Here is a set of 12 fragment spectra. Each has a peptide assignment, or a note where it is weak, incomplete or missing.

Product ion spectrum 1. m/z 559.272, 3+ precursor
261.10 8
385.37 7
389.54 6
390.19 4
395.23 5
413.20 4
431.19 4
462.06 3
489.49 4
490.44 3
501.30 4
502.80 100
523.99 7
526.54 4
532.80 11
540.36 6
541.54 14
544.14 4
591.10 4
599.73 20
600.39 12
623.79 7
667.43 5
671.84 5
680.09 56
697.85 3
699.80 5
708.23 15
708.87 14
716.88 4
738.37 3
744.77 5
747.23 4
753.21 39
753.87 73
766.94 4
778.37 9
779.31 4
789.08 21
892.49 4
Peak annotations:
* 261.10 = y2
* 544.14 = y5
* 778.37 = y7
* 599.73 = y11^2+
* 680.09 = y12^2+
* 753.21 = y13^2+
* 502.80 = y13^3+
* 789.08 = y14^2+
* 708.23 = b13^2+
* 779.31 = y7 isotope
First choice: VAFC(+57.02)GYSIPHPADNK
Confidence: 0.99
Calculated monoisotopic mass: 1674.7824 Da
Bond coverage: 7 of 14
From protein: DNA-directed RNA polymerases I and III subunit RPAC2 (Os12g0194700, A0A8J8YBY3)
Protein's organism: Oryza sativa

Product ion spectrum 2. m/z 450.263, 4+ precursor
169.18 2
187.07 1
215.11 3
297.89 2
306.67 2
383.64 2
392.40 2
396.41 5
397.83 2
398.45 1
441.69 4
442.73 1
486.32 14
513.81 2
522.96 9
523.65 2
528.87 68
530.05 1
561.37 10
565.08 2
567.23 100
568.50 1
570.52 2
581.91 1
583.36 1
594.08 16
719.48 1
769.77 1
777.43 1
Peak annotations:
* 486.32 = y4
* 594.08 = y11^2+
* 396.41 = y11^3+
* 528.87 = y14^3+
* 567.23 = y15^3+
* 215.11 = b2
* 306.67 = b5^2+
* 561.37 = y15-H2O^3+ or y15-NH3^3+
First choice: VDQLRPGTHGHNLLLK
Confidence: 0.99
Calculated monoisotopic mass: 1797.0009 Da
Bond coverage: 4 of 15
From protein: Os05g0100800 protein (Os05g0100800, Q9FW37)
Protein's organism: Oryza sativa

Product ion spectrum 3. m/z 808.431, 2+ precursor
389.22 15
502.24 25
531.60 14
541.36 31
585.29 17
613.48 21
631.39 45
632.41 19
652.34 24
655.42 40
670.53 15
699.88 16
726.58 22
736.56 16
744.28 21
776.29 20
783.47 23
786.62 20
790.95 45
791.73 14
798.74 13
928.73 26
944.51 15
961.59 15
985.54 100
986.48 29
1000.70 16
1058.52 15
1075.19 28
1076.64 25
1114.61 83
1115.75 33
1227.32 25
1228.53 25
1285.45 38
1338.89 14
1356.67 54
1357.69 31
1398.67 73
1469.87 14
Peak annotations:
* 541.36 = y5
* 655.42 = y6
* 985.54 = y9
* 1114.61 = y10
* 1356.67 = y12
* 389.22 = b3
* 502.24 = b4
* 631.39 = b5
* 1398.67 = b12
* 699.88 = b12^2+
* 1469.87 = b13
* 783.47 = b7-H2O
* 1058.52 = b9-NH3
* 632.41 = b5 isotope
* 986.48 = y9 isotope
* 1115.75 = y10 isotope
* 1357.69 = y12 isotope
First choice: MKELEGLC(+57.02)NPIIAK
Confidence: 0.50
Close rivals: MKELEGIC(+57.02)NPIIAK, 0.50
Mass alone cannot separate the I and L versions.

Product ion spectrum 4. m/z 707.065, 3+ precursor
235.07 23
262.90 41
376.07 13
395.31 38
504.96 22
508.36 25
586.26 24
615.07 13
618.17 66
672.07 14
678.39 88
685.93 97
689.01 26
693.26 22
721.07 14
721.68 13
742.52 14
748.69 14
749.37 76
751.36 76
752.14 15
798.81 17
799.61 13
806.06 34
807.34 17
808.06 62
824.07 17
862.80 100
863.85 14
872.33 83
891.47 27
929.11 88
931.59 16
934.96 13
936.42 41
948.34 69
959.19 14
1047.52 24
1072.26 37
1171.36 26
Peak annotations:
* 395.31 = y3
* 508.36 = y4
* 678.39 = y6
* 891.47 = y8
* 948.34 = y9
* 1047.52 = y10
* 685.93 = y13^2+
* 751.36 = y14^2+
* 808.06 = y15^2+
* 872.33 = y16^2+
* 929.11 = y17^2+
* 262.90 = b2
* 376.07 = b3
* 504.96 = b4
* 618.17 = b5
* 749.37 = b6
* 959.19 = b8
* 1072.26 = b9
* 1171.36 = b10
* 586.26 = b10^2+
* 615.07 = b11^2+
* 672.07 = b12^2+
* 721.68 = b13^2+
* 806.06 = b15^2+
* 862.80 = b16^2+
* 936.42 = b17^2+
* 742.52 = y14-H2O^2+
* 235.07 = a2
First choice: DFLELMPLLVGNVGLIFTK
Confidence: 0.99
Calculated monoisotopic mass: 2118.1799 Da
Bond coverage: 14 of 18

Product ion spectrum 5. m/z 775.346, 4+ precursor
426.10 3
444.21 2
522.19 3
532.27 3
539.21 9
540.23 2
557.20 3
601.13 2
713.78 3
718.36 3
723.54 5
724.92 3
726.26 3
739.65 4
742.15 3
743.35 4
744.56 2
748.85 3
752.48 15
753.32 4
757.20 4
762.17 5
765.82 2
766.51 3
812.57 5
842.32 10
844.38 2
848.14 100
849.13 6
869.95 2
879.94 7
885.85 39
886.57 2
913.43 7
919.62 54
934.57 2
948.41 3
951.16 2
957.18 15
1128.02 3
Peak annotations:
* 812.57 = y16^2+
* 869.95 = y17^2+
* 934.57 = y18^2+
* 1128.02 = y22^2+
* 752.48 = y22^3+
* 848.14 = y24^3+
* 885.85 = y25^3+
* 919.62 = y26^3+
* 444.21 = b4
* 557.20 = b5
* 743.35 = b6
* 844.38 = b7
* 842.32 = y24-H2O^3+
* 426.10 = b4-H2O
* 539.21 = b5-H2O
* 726.26 = b6-NH3
* 540.23 = b5-H2O isotope
First choice: DNLTLWTSDNAEDGGDEIKEAAKPEGEGH
Confidence: 0.90
Calculated monoisotopic mass: 3097.3748 Da
Bond coverage: 8 of 28
From protein: 14-3-3-like protein GF14-F (GF14F, Q06967)
Protein's organism: Oryza sativa

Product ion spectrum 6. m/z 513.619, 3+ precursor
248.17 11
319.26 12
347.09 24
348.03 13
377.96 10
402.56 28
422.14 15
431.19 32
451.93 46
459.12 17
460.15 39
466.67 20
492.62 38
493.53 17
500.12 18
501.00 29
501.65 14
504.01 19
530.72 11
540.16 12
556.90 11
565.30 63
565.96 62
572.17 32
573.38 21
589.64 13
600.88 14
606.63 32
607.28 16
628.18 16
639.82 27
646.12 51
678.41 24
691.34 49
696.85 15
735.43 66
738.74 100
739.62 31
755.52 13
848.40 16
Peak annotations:
* 248.17 = y2
* 460.15 = y4
* 607.28 = y5
* 678.41 = y6
* 735.43 = y7
* 848.40 = y8
* 691.34 = b6
* 402.56 = b7^2+
* 431.19 = b8^2+
* 466.67 = b9^2+
* 540.16 = b10^2+
* 646.12 = b12^2+
* 459.12 = b4-NH3
* 696.85 = b13^2+ or y13-H2O^2+
First choice: QYSPSQIGAFVLTK
Confidence: 0.90
Calculated monoisotopic mass: 1537.8140 Da
Bond coverage: 6 of 13

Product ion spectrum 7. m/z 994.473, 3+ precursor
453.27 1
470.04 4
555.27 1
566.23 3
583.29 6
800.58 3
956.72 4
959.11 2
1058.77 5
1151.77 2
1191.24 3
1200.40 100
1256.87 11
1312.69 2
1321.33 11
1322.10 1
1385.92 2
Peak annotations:
* 1058.77 = y20^2+
* 1151.77 = y21^2+
* 1200.40 = y22^2+
* 800.58 = y22^3+
* 1256.87 = y23^2+
* 1321.33 = y24^2+
* 470.04 = b4
* 583.29 = b5
* 1191.24 = y22-H2O^2+
* 566.23 = b5-NH3
First choice: NPEEIPWGETGAEFVVESTGVFTDKDK
Confidence: 0.60

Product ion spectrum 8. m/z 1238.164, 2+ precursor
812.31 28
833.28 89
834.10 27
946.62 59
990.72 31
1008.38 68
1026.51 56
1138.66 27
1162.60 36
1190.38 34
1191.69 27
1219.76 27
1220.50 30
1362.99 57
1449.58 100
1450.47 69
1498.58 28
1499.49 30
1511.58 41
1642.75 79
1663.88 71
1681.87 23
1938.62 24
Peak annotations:
* 833.28 = y7
* 946.62 = y8
* 1162.60 = y10
* 1362.99 = y12
* 1449.58 = y13
* 1663.88 = y15
* 812.31 = b8
* 1026.51 = b10
* 1642.75 = b16
* 1008.38 = b10-H2O
* 834.10 = y7 isotope
* 1450.47 = y13 isotope
First choice: ASPLSEQVTISLSSELPVVVEYK
Confidence: 0.90
Calculated monoisotopic mass: 2474.3156 Da
Bond coverage: 6 of 22
From protein: Proliferating cell nuclear antigen (Os02g0805200, P17070)
Protein's organism: Oryza sativa

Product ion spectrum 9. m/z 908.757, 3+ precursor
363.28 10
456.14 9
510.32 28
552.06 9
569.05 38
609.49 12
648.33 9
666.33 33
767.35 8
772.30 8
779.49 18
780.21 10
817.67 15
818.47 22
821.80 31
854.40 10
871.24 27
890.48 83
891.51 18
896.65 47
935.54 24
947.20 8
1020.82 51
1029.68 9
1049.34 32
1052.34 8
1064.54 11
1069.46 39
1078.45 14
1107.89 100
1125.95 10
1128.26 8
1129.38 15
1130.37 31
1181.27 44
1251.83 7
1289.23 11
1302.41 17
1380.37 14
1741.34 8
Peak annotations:
* 363.28 = y3
* 510.32 = y4
* 609.49 = y5
* 767.35 = y7
* 854.40 = y8
* 1078.45 = y20^2+
* 456.14 = b4
* 569.05 = b5
* 1052.34 = b9
* 1251.83 = b12
* 1380.37 = b13
* 772.30 = b14^2+
* 821.80 = b15^2+
* 871.24 = b16^2+
* 1107.89 = b21^2+
* 1064.54 = y10-H2O
* 1069.46 = y20-H2O^2+
* 1125.95 = y21-H2O^2+
* 1049.34 = b20-H2O^2+
* 648.33 = b6-H2O or y6-H2O
* 666.33 = y6 or b6
* 1020.82 = b19-H2O^2+ or y19-H2O^2+
* 1029.68 = y19^2+ or b19^2+
* 1181.27 = b22^2+ or y11
First choice: NPDEIPWAEAGAEYVVESTGVFTDK
Confidence: 0.99
Calculated monoisotopic mass: 2723.2603 Da
Bond coverage: 13 of 24
From protein: Glyceraldehyde-3-phosphate dehydrogenase 1, cytosolic (GAPC1, Q0J8A4)
Protein's organism: Oryza sativa

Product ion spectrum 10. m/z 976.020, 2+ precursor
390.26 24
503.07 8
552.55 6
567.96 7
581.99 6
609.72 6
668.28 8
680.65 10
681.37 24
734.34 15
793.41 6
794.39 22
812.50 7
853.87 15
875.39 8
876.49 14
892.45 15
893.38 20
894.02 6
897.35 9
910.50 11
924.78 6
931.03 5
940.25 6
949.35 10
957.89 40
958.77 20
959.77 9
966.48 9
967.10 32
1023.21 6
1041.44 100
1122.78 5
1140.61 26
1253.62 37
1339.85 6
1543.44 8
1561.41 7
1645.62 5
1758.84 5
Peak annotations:
* 390.26 = y3
* 503.07 = y4
* 734.34 = y6
* 897.35 = y7
* 1041.44 = y9
* 1140.61 = y10
* 1253.62 = y11
* 910.50 = b9
* 681.37 = b7-NH3
* 793.41 = b8-H2O
* 794.39 = b8-NH3
* 892.45 = b9-H2O
* 893.38 = b9-NH3
* 1758.84 = b17-H2O
* 967.10 = precursor-H2O^2+
First choice: QTIAGNILVGSYC(+57.02)AITNR
Confidence: 0.90
Calculated monoisotopic mass: 1949.9993 Da
Bond coverage: 7 of 17
From protein: Eukaryotic translation initiation factor 6 (OJ1340_C08.131, Q0D492)
Protein's organism: Oryza sativa

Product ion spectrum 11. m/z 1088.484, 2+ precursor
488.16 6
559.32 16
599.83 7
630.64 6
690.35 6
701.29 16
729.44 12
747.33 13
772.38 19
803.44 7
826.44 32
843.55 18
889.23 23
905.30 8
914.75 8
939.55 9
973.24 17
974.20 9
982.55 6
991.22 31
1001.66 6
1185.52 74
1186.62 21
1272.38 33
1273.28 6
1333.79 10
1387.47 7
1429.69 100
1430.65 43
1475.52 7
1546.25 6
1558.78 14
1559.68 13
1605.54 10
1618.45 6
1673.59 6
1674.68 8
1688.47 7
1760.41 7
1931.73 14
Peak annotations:
* 488.16 = y6
* 559.32 = y7
* 630.64 = y8
* 701.29 = y9
* 772.38 = y10
* 843.55 = y11
* 914.75 = y12
* 1001.66 = y13
* 1185.52 = y15
* 1429.69 = y17
* 1558.78 = y18
* 1673.59 = y19
* 747.33 = b7
* 991.22 = b9
* 1333.79 = b13
* 1475.52 = b15
* 729.44 = b7-H2O
* 973.24 = b9-H2O
* 1387.47 = b14-NH3
* 826.44 = b8-H2O or y11-NH3
* 1186.62 = y15 isotope
* 1430.65 = y17 isotope
* 1559.68 = y18 isotope
* 1674.68 = y19 isotope
First choice: GGDSWDEPFPSSAAAAAAAAGGGR
Confidence: 0.99
Calculated monoisotopic mass: 2174.9617 Da
Bond coverage: 12 of 23
From protein: Os01g0139200 protein (Os01g0139200, A0A9K3Y8D8)
Protein's organism: Oryza sativa

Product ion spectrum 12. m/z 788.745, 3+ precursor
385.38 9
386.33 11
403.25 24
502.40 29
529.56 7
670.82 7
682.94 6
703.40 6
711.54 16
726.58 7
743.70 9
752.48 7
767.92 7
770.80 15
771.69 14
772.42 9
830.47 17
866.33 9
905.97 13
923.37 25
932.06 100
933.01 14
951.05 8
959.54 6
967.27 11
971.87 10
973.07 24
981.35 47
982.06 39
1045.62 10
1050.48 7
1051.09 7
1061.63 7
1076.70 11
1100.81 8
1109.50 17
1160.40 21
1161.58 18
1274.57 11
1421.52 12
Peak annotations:
* 403.25 = y3
* 502.40 = y4
* 830.47 = y7
* 1076.70 = y21^2+
* 1061.63 = b11
* 1160.40 = b12
* 1274.57 = b14
* 1421.52 = b15
* 711.54 = b15^2+
* 767.92 = b16^2+
* 932.06 = b19^2+
* 981.35 = b20^2+
* 1045.62 = b21^2+
* 1109.50 = b22^2+
* 386.33 = y3-NH3
* 752.48 = y14-H2O^2+
* 959.54 = y19-H2O^2+
* 866.33 = b18-H2O^2+
* 1100.81 = b22-H2O^2+
* 1161.58 = b12 isotope
First choice: LVDTNGAGDAFVGGFLSQLVQQK
Confidence: 0.90
Calculated monoisotopic mass: 2363.2121 Da
Bond coverage: 10 of 22

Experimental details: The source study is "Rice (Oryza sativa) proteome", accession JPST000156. Derived from Oryza sativa. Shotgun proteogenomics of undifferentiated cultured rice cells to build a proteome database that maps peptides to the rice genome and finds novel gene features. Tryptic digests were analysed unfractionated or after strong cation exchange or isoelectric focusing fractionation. Digested with trypsin. Instrument for these spectra: LTQ Orbitrap. Fragment tolerance: 0.5 m/z.